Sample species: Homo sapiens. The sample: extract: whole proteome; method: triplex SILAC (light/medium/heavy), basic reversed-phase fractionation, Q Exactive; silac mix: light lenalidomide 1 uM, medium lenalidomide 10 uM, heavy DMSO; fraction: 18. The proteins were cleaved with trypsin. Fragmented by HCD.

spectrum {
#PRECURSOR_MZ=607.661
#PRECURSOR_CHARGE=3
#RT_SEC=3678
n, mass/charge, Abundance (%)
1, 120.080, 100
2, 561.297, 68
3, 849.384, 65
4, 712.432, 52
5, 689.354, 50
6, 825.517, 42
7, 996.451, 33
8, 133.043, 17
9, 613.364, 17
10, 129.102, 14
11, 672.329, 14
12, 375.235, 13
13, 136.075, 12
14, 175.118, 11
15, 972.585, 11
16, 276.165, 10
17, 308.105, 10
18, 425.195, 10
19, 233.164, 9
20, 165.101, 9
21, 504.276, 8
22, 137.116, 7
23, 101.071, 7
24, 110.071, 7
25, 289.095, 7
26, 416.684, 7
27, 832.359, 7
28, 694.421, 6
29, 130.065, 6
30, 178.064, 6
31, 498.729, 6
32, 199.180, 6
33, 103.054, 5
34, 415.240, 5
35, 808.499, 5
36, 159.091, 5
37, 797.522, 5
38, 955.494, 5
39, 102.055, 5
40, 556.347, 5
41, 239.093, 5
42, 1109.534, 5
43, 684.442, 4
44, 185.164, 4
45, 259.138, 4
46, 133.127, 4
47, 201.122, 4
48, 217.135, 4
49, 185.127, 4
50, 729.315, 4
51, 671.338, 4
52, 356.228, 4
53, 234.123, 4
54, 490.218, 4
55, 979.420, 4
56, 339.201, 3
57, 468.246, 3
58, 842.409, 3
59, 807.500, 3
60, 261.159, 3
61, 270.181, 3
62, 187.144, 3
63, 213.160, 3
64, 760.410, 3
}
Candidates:
* KVQSLGVLFC[Carbamidomethyl]QGEVTR (secure, 99%)
Modified residues: carbamidomethylation on C10 | Intensity explained: 83% | Backbone bonds with an ion: 12 of 15 | Protein: FAD-dependent oxidoreductase domain-containing protein 1 (FOXRED1, Q96CU9) | Position in protein: 230-245 | Species: Homo sapiens | Observed mass: 1819.961 Da | Order taken from the database: K1-Q3, S4-L5
Fragment matches: imm. F (120.080), y(5) (561.297), y(7) (849.384), b(7) (712.432), y(6) (689.354), b(8) (825.517), y(8) (996.451), imm. C(cam) (133.043), b(6) (613.364), y(6)-NH3 (672.329), y(3) (375.235), y(1) (175.118), b(9) (972.585), y(2) (276.165), int. FC[Carbamidomethyl] (308.105), y(7) 2+ (425.195), int. LF-CO (233.164), y(4) (504.276), imm. Q (101.071), int. C[Carbamidomethyl]Q (289.095), y(7)-NH3 2+ (416.684), y(7)-NH3 (832.359), b(7)-H2O (694.421), y(8) 2+ (498.729), a(8) (797.522), imm. E (102.055), b(5) (556.347), y(9) (1109.534), a(7) (684.442), int. VL-CO (185.164), y(2)-NH3 (259.138), int. SL (201.122), y(6)-H2O (671.338), b(3) (356.228), y(8)-NH3 2+ (490.218), y(8)-NH3 (979.420), b(3)-NH3 (339.201), b(8)-H2O (807.500), int. LF (261.159), int. LGV (270.181), int. VL (213.160)